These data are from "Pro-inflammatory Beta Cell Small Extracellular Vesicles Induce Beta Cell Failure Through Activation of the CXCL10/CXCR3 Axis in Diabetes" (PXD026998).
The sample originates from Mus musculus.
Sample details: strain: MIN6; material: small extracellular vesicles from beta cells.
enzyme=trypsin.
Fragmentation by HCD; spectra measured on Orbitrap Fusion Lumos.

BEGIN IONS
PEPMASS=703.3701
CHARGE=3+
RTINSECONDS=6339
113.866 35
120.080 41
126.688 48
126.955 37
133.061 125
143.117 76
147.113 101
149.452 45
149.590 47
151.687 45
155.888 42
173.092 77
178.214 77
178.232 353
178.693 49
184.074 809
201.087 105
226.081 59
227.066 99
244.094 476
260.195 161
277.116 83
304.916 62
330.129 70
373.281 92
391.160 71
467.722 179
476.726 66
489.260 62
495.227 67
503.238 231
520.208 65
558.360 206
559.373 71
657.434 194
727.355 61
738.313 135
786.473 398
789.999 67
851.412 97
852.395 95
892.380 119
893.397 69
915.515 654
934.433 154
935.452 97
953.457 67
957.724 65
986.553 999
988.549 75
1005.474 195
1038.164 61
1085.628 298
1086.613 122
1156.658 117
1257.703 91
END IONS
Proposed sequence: DQFEFALTAVAEEVNAILK
Assignment confidence: 99%
Other possibilities: none close
Elemental formula: C96H150N22O31
Calculated mass: 2107.0837 Da
Explained intensity: 59%
Backbone bonds with an ion: 15 of 18
Protein: Receptor-type tyrosine-protein phosphatase-like N (Ptprn, Q60673)
Location: 957-975
Species: Mus musculus
Precursor neutral mass: 2107.088 Da
Explained peaks: imm F 120.08, y1 147.11, internal-TA 173.09, internal-AE 201.09, b2-H2O 226.08, b2-NH3 227.07, b2 244.09, y2 260.20, internal-FE 277.12, internal-AEE 330.13, y3 373.28, b3 391.16, internal-FEFA 495.23, b4 520.21, y5 558.36, y6 657.43, b6 738.31, y7 786.47, y8 915.52, b8-H2O 934.43, y9 986.55, b9-H2O 1005.47, y10 1085.63, y11 1156.66, y12 1257.70